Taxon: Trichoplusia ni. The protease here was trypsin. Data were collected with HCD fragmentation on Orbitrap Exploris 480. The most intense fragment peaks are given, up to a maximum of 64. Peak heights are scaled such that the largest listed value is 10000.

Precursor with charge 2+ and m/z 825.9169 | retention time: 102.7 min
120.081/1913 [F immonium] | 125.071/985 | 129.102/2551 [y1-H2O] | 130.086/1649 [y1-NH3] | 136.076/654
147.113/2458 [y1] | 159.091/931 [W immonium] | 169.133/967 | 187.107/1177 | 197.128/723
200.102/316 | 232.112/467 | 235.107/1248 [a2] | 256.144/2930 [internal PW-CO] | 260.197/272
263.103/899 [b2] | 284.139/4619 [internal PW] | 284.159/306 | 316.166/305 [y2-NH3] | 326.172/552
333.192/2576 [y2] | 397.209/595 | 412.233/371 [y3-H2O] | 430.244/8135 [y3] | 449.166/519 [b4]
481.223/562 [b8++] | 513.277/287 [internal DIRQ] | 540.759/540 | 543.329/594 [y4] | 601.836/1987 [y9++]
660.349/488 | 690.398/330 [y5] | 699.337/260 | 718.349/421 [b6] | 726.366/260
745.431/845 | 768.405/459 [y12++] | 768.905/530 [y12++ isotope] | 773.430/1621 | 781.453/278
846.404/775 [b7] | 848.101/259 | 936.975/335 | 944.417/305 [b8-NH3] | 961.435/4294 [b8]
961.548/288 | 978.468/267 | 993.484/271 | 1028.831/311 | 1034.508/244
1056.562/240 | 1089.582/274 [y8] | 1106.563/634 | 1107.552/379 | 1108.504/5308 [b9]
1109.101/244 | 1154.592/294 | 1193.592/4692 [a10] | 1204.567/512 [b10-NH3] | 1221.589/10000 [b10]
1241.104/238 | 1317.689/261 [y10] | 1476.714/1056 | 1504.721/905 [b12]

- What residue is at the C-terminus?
  The residue is lysine (K).

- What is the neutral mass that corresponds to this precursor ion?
  1649.819 Da = 2 × (m/z − 1.00728).

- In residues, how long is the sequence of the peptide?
  13 residues in total.

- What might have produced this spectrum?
  DFADIRQDFLPWK
Match probability: 99%

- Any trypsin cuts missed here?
  Total missed: 1 (after R6).

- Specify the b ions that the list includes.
  b2, b4, b6, b7, b8, b9, b10 and b12.